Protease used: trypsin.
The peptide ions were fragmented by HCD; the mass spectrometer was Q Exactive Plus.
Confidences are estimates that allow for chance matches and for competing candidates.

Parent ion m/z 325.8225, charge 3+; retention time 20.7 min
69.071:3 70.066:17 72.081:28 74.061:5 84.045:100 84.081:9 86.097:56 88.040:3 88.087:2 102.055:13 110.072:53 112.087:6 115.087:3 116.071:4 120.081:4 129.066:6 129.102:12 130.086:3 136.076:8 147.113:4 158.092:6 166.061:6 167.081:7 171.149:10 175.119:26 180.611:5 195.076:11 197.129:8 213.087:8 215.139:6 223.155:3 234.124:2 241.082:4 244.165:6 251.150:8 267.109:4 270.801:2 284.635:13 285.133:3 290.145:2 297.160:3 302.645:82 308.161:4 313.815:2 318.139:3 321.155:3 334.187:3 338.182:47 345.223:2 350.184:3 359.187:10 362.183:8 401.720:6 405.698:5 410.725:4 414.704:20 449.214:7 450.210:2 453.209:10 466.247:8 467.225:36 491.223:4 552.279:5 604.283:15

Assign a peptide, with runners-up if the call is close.
EEIHEYR (0.99)

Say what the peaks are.
84.045 (E-H2O immonium); 86.097 (L/I immonium); 102.055 (a1); 110.072 (H immonium); 112.087 (R-NH3 immonium); 136.076 (Y immonium); 158.092 (y1-NH3); 175.119 (y1); 223.155 (int(IH-CO)); 241.082 (b2-H2O); 251.150 (int(IH)); 267.109 (int(HE)); 302.645 (y4(2+)); 321.155 (y2-NH3); 338.182 (y2); 350.184 (y5-H2O(2+)); 359.187 (y5(2+)); 414.704 (y6-H2O(2+)); 449.214 (y3-H2O); 467.225 (y3); 491.223 (b4-H2O); 604.283 (y4)

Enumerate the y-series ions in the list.
y1, y2, y3, y4 and y5.

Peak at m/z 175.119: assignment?
Assignment for m/z 175.119: y1, i.e. the last residue (R), charge 1+.

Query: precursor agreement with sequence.
By calculation the m/z is 325.8225, which means an error of -0.1 ppm.

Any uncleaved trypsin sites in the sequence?
No missed cleavages.